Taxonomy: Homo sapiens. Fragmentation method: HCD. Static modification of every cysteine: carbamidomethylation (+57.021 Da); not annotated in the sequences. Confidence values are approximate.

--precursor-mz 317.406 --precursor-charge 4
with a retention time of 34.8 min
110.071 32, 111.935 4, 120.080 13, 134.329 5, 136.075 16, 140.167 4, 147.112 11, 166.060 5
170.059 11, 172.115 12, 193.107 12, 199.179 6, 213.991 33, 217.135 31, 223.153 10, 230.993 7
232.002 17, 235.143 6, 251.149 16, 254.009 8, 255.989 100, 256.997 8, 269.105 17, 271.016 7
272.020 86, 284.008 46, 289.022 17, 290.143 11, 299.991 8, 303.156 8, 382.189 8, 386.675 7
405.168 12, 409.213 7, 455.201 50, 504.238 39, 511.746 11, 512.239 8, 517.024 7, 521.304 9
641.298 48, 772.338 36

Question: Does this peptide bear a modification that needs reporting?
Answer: Modifications to report: none.

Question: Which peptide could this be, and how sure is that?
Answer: LMLHMHVDRD
Reliability: secure, 99%

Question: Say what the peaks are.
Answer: y7²⁺ = 455.201; y5 = 641.298; y4 = 504.238; y6 = 772.338; immonium H = 110.071; a2 = 217.135; y3 = 405.168; y2 = 290.143; y8²⁺ = 511.746; b6²⁺ = 382.189; y6²⁺ = 386.675

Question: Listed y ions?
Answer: y2, y3, y4, y5, y6, y7 and y8.

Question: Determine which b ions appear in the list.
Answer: b6.

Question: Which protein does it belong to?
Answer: Inositol 1,4,5-trisphosphate-gated calcium channel ITPR1 (ITPR1, Q14643), residues 785 to 794; the same sequence is also encoded elsewhere (other genes: 1).